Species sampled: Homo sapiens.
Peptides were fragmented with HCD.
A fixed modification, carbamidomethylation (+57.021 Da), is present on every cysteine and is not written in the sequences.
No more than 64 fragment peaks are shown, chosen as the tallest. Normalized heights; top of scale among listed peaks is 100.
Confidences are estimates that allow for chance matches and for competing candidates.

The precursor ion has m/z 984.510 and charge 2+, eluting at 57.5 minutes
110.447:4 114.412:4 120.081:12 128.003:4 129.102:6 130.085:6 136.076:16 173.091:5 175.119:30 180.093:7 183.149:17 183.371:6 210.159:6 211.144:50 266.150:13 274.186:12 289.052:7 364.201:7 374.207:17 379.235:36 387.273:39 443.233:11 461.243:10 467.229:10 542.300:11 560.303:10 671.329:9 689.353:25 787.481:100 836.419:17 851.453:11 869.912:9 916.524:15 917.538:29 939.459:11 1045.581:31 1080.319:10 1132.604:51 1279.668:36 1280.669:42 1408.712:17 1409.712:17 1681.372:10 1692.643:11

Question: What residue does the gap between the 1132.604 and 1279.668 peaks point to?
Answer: Peak-to-peak difference 147.064; matches phenylalanine (F), residue mass 147.068.

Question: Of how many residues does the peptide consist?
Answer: Residue count: 17.

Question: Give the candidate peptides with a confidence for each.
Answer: PLYSVEFSEEPFGVIVR
Estimated probability: 99%

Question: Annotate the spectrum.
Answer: 175.119 is y1+, 274.186 is y2+, 387.273 is y3+, 787.481 is y7+, 916.524 is y8+, 1132.604 is y10+, 1279.668 is y11+, 1408.712 is y12+, 211.144 is b2+, 374.207 is b3+, 461.243 is b4+, 560.303 is b5+, 689.353 is b6+, 836.419 is b7+, 443.233 is b4-H2O+, 542.300 is b5-H2O+, 183.149 is a2+, 120.081 is immonium F, 136.076 is immonium Y, 1280.669 is y11+ 13C, 1409.712 is y12+ 13C